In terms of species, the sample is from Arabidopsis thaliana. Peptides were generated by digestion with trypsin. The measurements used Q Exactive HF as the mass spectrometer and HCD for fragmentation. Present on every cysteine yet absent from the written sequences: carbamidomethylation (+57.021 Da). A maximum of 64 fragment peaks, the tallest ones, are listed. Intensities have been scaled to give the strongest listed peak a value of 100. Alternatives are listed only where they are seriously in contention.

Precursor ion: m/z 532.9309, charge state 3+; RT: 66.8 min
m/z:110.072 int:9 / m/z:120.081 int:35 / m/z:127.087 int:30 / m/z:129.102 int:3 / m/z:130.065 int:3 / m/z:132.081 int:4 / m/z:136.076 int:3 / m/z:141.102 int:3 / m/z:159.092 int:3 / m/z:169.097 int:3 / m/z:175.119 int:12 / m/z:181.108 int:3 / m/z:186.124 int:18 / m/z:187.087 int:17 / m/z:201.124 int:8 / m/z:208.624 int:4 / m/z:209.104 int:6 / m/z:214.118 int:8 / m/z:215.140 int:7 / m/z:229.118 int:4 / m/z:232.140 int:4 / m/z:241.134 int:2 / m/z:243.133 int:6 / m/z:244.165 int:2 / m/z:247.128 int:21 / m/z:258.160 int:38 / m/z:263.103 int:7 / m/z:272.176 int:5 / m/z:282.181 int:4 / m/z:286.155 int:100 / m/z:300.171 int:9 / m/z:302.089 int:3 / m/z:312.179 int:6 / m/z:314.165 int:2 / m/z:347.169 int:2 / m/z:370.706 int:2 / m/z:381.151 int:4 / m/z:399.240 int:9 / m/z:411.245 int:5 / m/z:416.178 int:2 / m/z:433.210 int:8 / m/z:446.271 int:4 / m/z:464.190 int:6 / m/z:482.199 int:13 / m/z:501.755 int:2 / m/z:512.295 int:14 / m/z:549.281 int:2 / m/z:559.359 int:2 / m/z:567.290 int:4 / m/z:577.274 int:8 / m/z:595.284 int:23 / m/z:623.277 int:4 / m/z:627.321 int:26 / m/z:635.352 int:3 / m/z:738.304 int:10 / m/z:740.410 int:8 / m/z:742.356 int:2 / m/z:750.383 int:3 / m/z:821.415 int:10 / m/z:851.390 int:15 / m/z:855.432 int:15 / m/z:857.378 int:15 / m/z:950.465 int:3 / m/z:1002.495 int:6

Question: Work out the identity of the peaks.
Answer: H immonium at 110.072; F immonium at 120.081; y1 at 175.119; a2 at 181.108; b2 at 209.104; y2 at 312.179; y5^2+ at 314.165; y6^2+ at 370.706; b4 at 381.151; y3 at 411.245; b5-H2O at 464.190; b5 at 482.199; y8^2+ at 501.755; y4 at 512.295; a6 at 567.290; b6-H2O at 577.274; b6 at 595.284; y5 at 627.321; y6 at 740.410; b7 at 742.356; y7 at 855.432; b8 at 857.378; y8 at 1002.495

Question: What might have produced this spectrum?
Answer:
1. HAGDTLFDIDTVHR (high)
Apparently also in the isolation window: NVIDEFDGR (2+, m/z 532.75): b2 at 214.118; y2 at 232.140; y3 at 347.169; y5 at 623.277; y6 at 738.304; y7 at 851.390